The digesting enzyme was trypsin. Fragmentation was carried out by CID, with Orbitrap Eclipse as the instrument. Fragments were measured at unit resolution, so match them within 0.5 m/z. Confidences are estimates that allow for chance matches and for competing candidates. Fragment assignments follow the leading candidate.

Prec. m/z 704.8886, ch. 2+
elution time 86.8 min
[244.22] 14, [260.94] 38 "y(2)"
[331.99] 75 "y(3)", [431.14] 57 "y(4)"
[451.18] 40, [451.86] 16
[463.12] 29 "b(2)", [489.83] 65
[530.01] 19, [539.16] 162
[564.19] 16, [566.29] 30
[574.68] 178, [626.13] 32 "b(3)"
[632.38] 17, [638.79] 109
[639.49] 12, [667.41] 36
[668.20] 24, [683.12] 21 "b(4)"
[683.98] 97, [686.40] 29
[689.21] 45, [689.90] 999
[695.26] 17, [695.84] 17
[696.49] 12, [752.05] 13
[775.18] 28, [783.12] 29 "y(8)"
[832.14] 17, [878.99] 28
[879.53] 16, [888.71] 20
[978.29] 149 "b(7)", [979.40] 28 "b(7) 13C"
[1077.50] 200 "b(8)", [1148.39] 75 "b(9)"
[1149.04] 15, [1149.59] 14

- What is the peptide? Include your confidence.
  1. [+304.2071]-SAYGPVVVAQN | 0.99

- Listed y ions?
  y2, y3, y4 and y8.

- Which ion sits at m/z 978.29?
  For m/z 978.29, the assignment is b(7): the first 7 residues (SAYGPVV), charge 1+.

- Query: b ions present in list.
  b2, b3, b4, b7, b8 and b9.

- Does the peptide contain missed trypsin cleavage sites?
  Missed cleavages: none.